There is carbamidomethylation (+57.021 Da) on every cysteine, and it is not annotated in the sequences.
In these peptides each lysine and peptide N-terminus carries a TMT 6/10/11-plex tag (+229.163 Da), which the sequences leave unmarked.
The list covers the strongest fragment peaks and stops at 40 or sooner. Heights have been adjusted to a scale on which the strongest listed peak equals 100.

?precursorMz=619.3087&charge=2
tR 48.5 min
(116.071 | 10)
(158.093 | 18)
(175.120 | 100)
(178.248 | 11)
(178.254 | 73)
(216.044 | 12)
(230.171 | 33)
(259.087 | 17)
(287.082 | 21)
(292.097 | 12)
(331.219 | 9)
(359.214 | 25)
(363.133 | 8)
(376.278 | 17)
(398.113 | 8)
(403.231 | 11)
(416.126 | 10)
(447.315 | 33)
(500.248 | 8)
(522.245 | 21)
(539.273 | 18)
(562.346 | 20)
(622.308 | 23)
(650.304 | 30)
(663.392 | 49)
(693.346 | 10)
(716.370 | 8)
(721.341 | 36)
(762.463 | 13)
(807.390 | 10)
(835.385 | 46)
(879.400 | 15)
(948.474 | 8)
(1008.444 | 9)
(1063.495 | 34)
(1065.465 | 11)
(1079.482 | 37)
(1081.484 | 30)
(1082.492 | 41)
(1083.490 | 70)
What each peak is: 158.093 is y1-NH3, 175.120 is y1, 230.171 is intact tag, 292.097 is int. M(+31.99)Q, 331.219 is a1, 359.214 is b1, 363.133 is int. M(+31.99)QA, 403.231 is y3, 500.248 is y4-NH3, 522.245 is b2, 622.308 is a3, 650.304 is b3, 693.346 is a4, 716.370 is y6, 721.341 is b4, 807.390 is a5, 835.385 is b5, 879.400 is y7, 948.474 is b6, 1063.495 is b7
Suggested sequence: EM(+31.99)QANLDR (good)
Modified residues: dioxidation on M2
Monoisotopic mass: 1236.5971 Da
Precursor error: +4.6 ppm
Matched intensity: 48%
Source protein: Uncharacterized protein (Dhaf_2216, B8FSN8)
Residues: 34-41
Organism: Desulfitobacterium hafniense
Precursor neutral mass: 1236.603 Da
Residues the ladder does not order: none

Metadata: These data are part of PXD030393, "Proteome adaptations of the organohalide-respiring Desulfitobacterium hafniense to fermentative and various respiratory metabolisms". Organism(s): Desulfitobacterium hafniense DCB-2. Sample details: strain: DCB-2; material: cells; extract: OFF-Gel peptide fraction; fraction: 01. enzyme=trypsin. Mass spectrometer Orbitrap Fusion Lumos, fragmentation HCD.